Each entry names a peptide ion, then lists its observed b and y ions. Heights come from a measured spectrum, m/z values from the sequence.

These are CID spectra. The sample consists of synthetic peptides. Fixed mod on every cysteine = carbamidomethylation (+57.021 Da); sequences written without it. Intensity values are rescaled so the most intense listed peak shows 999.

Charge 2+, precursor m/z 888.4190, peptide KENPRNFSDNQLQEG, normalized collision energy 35
- 333.140 / 90 "y3"
- 372.188 / 20 "b3"
- 446.225 / 40 "y4"
- 469.241 / 10 "b4"
- 487.246 / 20 "b8++"
- 544.760 / 40 "b9++"
- 601.781 / 30 "b10++"
- 625.342 / 90 "b5"
- 654.302 / 20 "y11++"
- 665.810 / 50 "b11++"
- 688.326 / 180 "y6"
- 702.829 / 20 "y12++"
- 722.352 / 370 "b12++"
- 739.385 / 90 "b6"
- 759.850 / 50 "y13++"
- 786.382 / 889 "b13++"
- 803.353 / 20 "y7"
- 824.372 / 270 "y14++"
- 850.903 / 999 "b14++"
- 973.485 / 40 "b8"
- 1037.453 / 20 "y9"
- 1088.512 / 999 "b9"
- 1202.555 / 100 "b10"
- 1307.597 / 10 "y11"
- 1330.613 / 240 "b11"
- 1404.650 / 200 "y12"
- 1443.698 / 290 "b12"
- 1518.693 / 90 "y13"
- 1647.736 / 70 "y14"

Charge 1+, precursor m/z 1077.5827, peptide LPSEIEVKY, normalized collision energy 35
- 409.245 / 40 "y3"
- 427.219 / 130 "b4"
- 538.287 / 100 "y4"
- 540.303 / 90 "b5"
- 651.371 / 120 "y5"
- 669.345 / 240 "b6"
- 768.414 / 410 "b7"
- 780.414 / 30 "y6"
- 867.446 / 50 "y7"
- 896.509 / 999 "b8"
- 964.499 / 20 "y8"

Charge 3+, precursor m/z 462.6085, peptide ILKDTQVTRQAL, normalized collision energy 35
- 132.102 / 25 "y1"
- 203.139 / 37 "y2"
- 227.175 / 210 "b2"
- 244.153 / 25 "y4++"
- 286.176 / 25 "b5++"
- 294.677 / 123 "y5++"
- 331.198 / 37 "y3"
- 344.211 / 111 "y6++"
- 350.205 / 333 "b6++"
- 355.270 / 37 "b3"
- 399.740 / 247 "b7++"
- 408.240 / 25 "y7++"
- 450.263 / 62 "b8++"
- 470.297 / 25 "b4"
- 487.299 / 123 "y4"
- 528.314 / 74 "b9++"
- 571.345 / 296 "b5"
- 580.325 / 950 "y10++"
- 588.346 / 999 "y5"
- 592.343 / 308 "b10++"
- 627.862 / 679 "b11++"
- 636.867 / 801 "y11++"
- 687.415 / 333 "y6"
- 699.404 / 271 "b6"
- 798.472 / 49 "b7"

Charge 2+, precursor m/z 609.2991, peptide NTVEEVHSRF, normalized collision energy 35
- 216.098 / 210 "b2"
- 315.166 / 158 "b3"
- 322.187 / 105 "y2"
- 323.177 / 32 "y5++"
- 387.698 / 21 "y6++"
- 409.219 / 579 "y3"
- 444.209 / 221 "b4"
- 452.220 / 74 "y7++"
- 501.754 / 768 "y8++"
- 526.760 / 694 "b9++"
- 546.278 / 894 "y4"
- 552.278 / 242 "y9++"
- 573.251 / 168 "b5"
- 645.347 / 431 "y5"
- 672.320 / 84 "b6"
- 774.389 / 536 "y6"
- 809.379 / 273 "b7"
- 896.411 / 63 "b8"
- 903.432 / 999 "y7"
- 1002.500 / 368 "y8"